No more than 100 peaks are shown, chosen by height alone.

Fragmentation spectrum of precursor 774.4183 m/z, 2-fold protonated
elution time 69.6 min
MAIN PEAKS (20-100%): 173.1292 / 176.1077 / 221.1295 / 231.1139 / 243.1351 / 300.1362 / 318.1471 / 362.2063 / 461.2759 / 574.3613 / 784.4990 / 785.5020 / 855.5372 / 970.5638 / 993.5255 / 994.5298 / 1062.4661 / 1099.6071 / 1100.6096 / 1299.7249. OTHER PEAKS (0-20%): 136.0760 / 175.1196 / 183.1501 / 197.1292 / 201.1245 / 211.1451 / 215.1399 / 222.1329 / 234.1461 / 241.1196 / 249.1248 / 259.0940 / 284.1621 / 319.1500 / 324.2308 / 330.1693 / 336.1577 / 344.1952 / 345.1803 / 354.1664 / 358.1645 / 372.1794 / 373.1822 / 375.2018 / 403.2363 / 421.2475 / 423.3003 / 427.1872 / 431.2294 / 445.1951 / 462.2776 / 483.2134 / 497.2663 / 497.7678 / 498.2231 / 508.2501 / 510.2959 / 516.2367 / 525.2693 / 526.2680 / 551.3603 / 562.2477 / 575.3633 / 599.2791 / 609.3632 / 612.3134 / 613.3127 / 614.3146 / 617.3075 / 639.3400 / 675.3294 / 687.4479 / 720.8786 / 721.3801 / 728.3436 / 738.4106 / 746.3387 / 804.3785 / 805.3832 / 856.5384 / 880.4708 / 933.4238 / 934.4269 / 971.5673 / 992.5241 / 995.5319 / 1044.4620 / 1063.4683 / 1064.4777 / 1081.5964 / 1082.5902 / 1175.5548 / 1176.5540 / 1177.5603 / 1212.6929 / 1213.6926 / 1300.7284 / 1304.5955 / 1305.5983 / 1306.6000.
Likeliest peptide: FTSIEDAPIIVQSK
Estimated confidence: 0.99
Modifications: none
Molecular formula: C70H114N16O23
Theoretical neutral mass: 1546.8243 Da
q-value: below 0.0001
Neutral mass: 1546.822 Da
Fragment matches:
- int. SI-CO, 173.1292
- int. PI-CO, 183.1501
- int. SI, 201.1245
- int. PI, 211.1451
- int. IE-CO, 215.1399
- a2, 221.1295
- a2 M+1, 222.1329
- b2-H2O, 231.1139
- y2, 234.1461
- int. IE, 243.1351
- b2, 249.1248
- b3-H2O, 318.1471
- b3-H2O M+1, 319.1500
- int. PII, 324.2308
- int. SIE, 330.1693
- b3, 336.1577
- y3-H2O, 344.1952
- y3-NH3, 345.1803
- int. IED, 358.1645
- y3, 362.2063
- int. PIIV, 423.3003
- b4-H2O, 431.2294
- int. SIED, 445.1951
- y4, 461.2759
- y4 M+1, 462.2776
- int. PIIVQ, 551.3603
- y5, 574.3613
- y5 M+1, 575.3633
- y6, 687.4479
- b7-H2O, 746.3387
- y7, 784.4990
- y7 M+1, 785.5020
- y8, 855.5372
- y8 M+1, 856.5384
- y9, 970.5638
- y9 M+1, 971.5673
- y10-H2O, 1081.5964
- y10-H2O M+1, 1082.5902
- y10, 1099.6071
- y10 M+1, 1100.6096
- y11, 1212.6929
- y11 M+1, 1213.6926
- y12, 1299.7249
- y12 M+1, 1300.7284

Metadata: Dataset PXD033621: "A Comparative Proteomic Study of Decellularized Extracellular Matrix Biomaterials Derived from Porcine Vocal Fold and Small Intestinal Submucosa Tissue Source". The specimen is from Sus scrofa. Digest: trypsin. The mass spectrometer was Orbitrap Fusion.